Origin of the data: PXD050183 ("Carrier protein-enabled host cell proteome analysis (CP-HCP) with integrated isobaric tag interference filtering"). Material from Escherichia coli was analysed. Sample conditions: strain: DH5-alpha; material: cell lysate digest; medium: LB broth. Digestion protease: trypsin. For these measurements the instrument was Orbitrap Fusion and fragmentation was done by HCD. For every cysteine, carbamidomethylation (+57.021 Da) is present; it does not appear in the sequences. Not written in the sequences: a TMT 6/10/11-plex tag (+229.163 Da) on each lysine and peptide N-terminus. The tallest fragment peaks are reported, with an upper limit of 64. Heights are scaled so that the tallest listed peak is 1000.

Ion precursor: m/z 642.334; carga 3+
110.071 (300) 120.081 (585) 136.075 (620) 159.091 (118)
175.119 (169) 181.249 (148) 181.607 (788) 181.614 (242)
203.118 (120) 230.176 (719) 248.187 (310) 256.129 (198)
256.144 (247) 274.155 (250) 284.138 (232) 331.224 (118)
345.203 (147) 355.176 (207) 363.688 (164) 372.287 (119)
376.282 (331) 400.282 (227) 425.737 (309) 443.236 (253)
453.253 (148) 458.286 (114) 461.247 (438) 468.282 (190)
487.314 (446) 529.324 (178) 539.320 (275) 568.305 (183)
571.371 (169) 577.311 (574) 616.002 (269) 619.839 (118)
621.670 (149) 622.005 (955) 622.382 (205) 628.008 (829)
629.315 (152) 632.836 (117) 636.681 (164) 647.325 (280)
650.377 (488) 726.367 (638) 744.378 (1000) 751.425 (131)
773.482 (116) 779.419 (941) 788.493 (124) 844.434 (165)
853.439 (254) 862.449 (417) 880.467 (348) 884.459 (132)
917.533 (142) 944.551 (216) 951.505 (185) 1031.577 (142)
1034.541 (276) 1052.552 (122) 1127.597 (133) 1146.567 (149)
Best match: GISYETATFPWAAS[-18.0106]GR
Estimated probability: 0.85
Modifications: dehydration on S14 | Matched intensity: 38% | Taxon: Escherichia coli | Order not fixed by the main ion series: G1-I2, A12-G15
Ion assignments: 120.081 imm. F, 136.075 imm. Y, 159.091 imm. W, 175.119 y1, 284.138 y3-NH3, 355.176 y4-NH3, 363.688 y7^2, 372.287 a2, 400.282 b2, 443.236 y5, 487.314 b3, 622.382 a4, 629.315 y6, 650.377 b4, 726.367 y7, 751.425 a5, 779.419 b5, 862.449 b6-H2O, 880.467 b6, 951.505 b7, 1034.541 b8-H2O, 1052.552 b8, 1146.567 y11